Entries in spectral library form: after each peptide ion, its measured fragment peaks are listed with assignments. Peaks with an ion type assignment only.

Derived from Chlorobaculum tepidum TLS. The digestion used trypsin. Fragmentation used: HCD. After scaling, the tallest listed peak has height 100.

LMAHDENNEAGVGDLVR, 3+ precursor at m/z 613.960
209.103 6 internal AH
216.097 3 internal EN-CO
217.136 14 a2
226.082 6 internal EN-H2O
244.093 4 internal EN
245.131 4 b2
253.093 4 internal HD
257.160 5 y2-NH3
272.124 3 internal VGD
274.187 4 y2
286.140 6 internal GDL
324.130 5 internal AHD
340.145 2 b6-H2O++
385.209 4 internal VGDL
387.272 35 y3
425.235 3 a4
453.228 6 b4
454.682 5 b8-NH3++
455.173 4 internal MAHD
463.196 7 b8++
485.271 2 y4-NH3
502.298 7 y4
519.203 7 b9-NH3++
527.716 8 b9++
542.293 2 y5-NH3
559.320 85 y5
568.256 8 b5
658.388 17 y6
697.298 7 b6
698.381 2 y7-NH3
715.409 100 y7
786.446 66 y8
811.340 20 b7
897.473 3 y9-H2O
908.359 5 b8-NH3
915.488 4 y9
925.383 26 b8
1026.432 3 a9
1037.405 4 b9-NH3
1054.425 8 b9
1125.460 3 b10
1165.458 6 b11-NH3
1182.484 10 b11
ID confidence: 99%

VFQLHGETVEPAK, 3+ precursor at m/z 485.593
195.087 6 internal HG
200.139 7 y2-H2O
218.150 16 y2
219.149 61 a2
247.144 9 b2
251.150 11 internal LH
276.134 39 internal FQ
297.191 8 y3-H2O
315.203 100 y3
389.217 6 internal FQL
426.235 16 y4-H2O
444.245 9 y4
526.278 9 internal FQLH
540.788 12 y10++
595.812 23 y11-H2O++
596.308 26 y11-NH3++
604.818 8 y11++
644.361 8 y6
678.351 28 y12++
773.403 8 y7
813.393 5 y8-NH3
830.425 62 y8
894.441 14 b8-H2O
912.459 15 b8
967.484 40 y9
1080.566 20 y10
ID confidence: 99%

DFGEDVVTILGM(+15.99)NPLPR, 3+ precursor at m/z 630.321
183.149 13 internal PL-CO
187.071 6 internal GE
187.144 12 internal TI-CO
201.123 11 internal VT
205.064 7 internal GM(+15.99)
211.144 8 internal PL
215.139 14 internal TI
235.107 100 a2
255.145 7 y2-NH3
263.103 16 b2
272.172 37 y2
302.098 14 internal GED
314.171 15 internal DVV
320.124 6 b3
401.167 9 internal GEDV
482.308 40 y4
564.192 7 b5
596.352 22 y5
663.262 16 b6
736.410 63 y7-CH4SO
743.389 9 y6
800.408 70 y7
845.365 16 b8-H2O
849.494 34 y8-CH4SO
863.378 11 b8
913.491 43 y8
958.445 6 b9-H2O
962.576 12 y9-CH4SO
1026.579 14 y9
1063.627 12 y10-CH4SO
1127.624 12 y10
ID confidence: 99%

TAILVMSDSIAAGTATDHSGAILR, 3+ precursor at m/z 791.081
183.112 11 internal SI-H2O
185.128 9 internal AI
185.164 20 internal LV-CO
199.180 25 internal IL-CO
201.123 14 internal SI
203.065 14 internal SD
213.159 14 internal LV
219.079 11 internal MS
227.175 13 internal IL
272.160 10 internal SIA
286.176 97 b3
290.099 18 internal SDS
399.260 24 b4
616.378 11 y6
626.328 10 y13-H2O++
670.851 16 y14++
753.437 56 y7
868.464 12 y8
937.459 21 y19++
969.512 26 y9
1040.548 28 y10
1141.589 22 y11
1198.617 100 y12
1269.655 69 y13
1340.692 73 y14
ID confidence: 99%

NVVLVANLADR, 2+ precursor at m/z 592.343
185.128 13 internal LA
185.165 12 internal VL-CO
186.124 100 a2
213.160 16 internal VL
214.118 67 b2
273.120 5 y2-NH3
285.192 5 a3
313.187 47 b3
426.270 9 b4
588.310 16 y5
659.347 54 y6
758.415 71 y7
871.499 100 y8
970.568 96 y9
ID confidence: 99%